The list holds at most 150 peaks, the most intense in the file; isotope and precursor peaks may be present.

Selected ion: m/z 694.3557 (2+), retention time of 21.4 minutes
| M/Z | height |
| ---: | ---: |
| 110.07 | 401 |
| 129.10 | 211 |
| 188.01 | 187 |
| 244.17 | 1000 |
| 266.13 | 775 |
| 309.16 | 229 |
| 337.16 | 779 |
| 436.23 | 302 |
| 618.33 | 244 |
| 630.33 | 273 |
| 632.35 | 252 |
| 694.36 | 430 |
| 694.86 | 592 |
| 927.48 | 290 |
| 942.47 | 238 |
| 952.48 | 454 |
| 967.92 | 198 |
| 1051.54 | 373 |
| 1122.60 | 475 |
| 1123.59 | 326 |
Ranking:
1. AGHAVTIYEAMPK [99%]
Modifications: none
Calculated mass: 1386.6966 Da
Precursor mass error: +0.2 ppm
Bond coverage: 6 of 12
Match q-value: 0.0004
Order not fixed by the main ion series: A1-G2, T6-E9, A10-M11, P12-K13
Marked peaks: 110.07 -> imm(H) | 129.10 -> y1-H2O | 244.17 -> y2 | 266.13 -> b3 | 337.16 -> b4 | 436.23 -> b5 | 630.33 -> y11(2+) | 632.35 -> b7-H2O | 694.36 -> p(2+) | 694.86 -> p(2+) isotope | 942.47 -> b9 | 952.48 -> y8 | 1051.54 -> y9 | 1122.60 -> y10

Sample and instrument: Species sampled: Eubacterium maltosivorans. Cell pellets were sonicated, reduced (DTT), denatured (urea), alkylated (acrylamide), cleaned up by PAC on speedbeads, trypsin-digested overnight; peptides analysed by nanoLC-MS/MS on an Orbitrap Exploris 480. The sample: material: cells; medium: basal medium with 2.5 g/L peptone and 2.5 g/L yeast extract; treatment: betaine; dose: 20 mM; time: late exponential phase. Protein cleavage by trypsin. Run on Orbitrap Exploris 480, fragmented with HCD.